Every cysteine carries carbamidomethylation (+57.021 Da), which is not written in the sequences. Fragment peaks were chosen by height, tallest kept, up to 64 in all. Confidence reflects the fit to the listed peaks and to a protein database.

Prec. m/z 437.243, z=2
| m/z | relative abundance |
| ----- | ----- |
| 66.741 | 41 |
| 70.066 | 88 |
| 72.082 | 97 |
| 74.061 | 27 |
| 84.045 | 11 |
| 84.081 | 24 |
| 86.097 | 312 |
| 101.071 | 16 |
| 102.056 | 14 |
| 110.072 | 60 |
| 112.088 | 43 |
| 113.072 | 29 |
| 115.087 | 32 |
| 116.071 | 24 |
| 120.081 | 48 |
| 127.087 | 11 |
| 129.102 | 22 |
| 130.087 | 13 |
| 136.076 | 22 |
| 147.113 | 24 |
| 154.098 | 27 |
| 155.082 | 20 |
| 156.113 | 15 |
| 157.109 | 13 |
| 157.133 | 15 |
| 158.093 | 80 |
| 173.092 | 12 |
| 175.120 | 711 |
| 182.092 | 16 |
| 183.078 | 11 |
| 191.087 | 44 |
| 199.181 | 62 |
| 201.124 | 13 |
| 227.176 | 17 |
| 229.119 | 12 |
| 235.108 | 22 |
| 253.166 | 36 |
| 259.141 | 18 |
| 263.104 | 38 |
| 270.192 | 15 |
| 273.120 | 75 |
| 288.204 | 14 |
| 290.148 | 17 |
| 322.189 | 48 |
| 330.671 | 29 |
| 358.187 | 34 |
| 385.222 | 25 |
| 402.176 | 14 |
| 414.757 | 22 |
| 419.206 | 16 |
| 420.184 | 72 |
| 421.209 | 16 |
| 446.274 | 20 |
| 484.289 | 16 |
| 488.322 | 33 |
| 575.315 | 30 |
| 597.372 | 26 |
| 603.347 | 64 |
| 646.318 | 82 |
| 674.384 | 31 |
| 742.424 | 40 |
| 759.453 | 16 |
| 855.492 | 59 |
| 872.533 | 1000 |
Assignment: QAVEASLR (98%)
Mods: none; Molecular formula: C36H64N12O13; Backbone bonds with an ion: 5 of 7; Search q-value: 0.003; Protein match: General stress protein 69 (yhdN9, A0ABY3ZC57); Species: Streptomyces rimosus; Order taken from the database: Q1-A2, A5-S6
Annotation:
72.08: V immonium
84.05: E-18 immonium
86.10: L/I immonium
101.07: a1
102.06: E immonium
112.09: R-17 immonium
157.11: y1-18
158.09: y1-17
175.12: y1
182.09: b2-18
183.08: b2-17
270.19: y2-18
288.20: y2
446.27: y4
575.32: y5
674.38: y6

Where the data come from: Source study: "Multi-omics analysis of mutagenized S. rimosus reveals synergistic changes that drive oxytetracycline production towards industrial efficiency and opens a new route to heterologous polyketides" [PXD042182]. The sample derives from Streptomyces rimosus subsp. rimosus. Sample conditions: material: cells. Proteins were cut into peptides with trypsin. Acquisition instrument: Q Exactive HF. Processing: isotope clusters collapsed and converted to charge 1; other peaks left as measured.